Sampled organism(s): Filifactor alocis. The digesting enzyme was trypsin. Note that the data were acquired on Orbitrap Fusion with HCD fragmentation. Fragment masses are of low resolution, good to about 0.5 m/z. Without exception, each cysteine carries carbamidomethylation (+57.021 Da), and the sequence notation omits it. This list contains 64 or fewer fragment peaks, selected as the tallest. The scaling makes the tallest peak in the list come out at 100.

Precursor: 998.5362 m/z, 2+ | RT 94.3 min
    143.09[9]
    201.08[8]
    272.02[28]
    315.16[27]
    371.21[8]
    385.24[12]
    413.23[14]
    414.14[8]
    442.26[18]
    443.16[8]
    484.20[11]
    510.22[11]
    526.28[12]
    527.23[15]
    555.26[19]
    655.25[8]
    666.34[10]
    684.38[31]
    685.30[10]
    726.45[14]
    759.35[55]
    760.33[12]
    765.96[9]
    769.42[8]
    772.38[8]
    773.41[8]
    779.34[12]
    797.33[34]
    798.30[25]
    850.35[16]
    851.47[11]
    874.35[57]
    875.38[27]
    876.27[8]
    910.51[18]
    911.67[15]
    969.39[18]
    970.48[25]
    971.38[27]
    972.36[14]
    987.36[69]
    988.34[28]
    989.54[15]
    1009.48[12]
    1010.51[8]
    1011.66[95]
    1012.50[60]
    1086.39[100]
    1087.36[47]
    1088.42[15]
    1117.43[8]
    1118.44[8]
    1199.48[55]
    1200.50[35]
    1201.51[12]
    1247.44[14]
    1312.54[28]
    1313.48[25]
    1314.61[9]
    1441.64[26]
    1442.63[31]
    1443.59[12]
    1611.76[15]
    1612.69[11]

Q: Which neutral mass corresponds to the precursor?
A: M = (m/z − 1.00728) × 2 = 1995.058 Da.

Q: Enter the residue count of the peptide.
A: Length: 19 residues.

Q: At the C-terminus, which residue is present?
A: Lysine, K.

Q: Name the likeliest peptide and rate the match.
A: AAELGLELIVLDSQNDPAK (prob. 99%)

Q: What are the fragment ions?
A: 315.16: y3+ +PAK | 759.35: y7+ | 874.35: y8+ +D | 987.36: y9+ +L | 1086.39: y10+ +V | 1199.48: y11+ +I | 1312.54: y12+ +L | 1441.64: y13+ +E | 1611.76: y15+ +GL | 143.09: b2+ +AA | 272.02: b3+ +E | 385.24: b4+ +L | 442.26: b5+ +G | 555.26: b6+ +L | 684.38: b7+ +E | 797.33: b8+ +L | 910.51: b9+ +I | 1009.48: b10+ +V | 201.08: y2-NH3+ | 655.25: y6-NH3+ | 969.39: y9-H2O+ | 666.34: b7-H2O+ | 779.34: b8-H2O+ | 769.42: a8+ | 527.23: a6+ or y5-NH3+ | 685.30: b7+ iso1 | 760.33: y7+ iso1 | 875.38: y8+ iso1 | 988.34: y9+ iso1 | 1010.51: b10+ iso1 | 1087.36: y10+ iso1 | 1200.50: y11+ iso1 | 1313.48: y12+ iso1 | 1612.69: y15+ iso1

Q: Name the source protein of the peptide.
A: Sugar-binding domain protein (HMPREF0389_00295, D6GRT9), residues 63 to 81.

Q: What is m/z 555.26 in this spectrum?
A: m/z 555.26 is assigned as b6+, that is, the first 6 residues (AAELGL), charge 1+.

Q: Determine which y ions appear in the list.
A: y3, y7, y8, y9, y10, y11, y12, y13 and y15.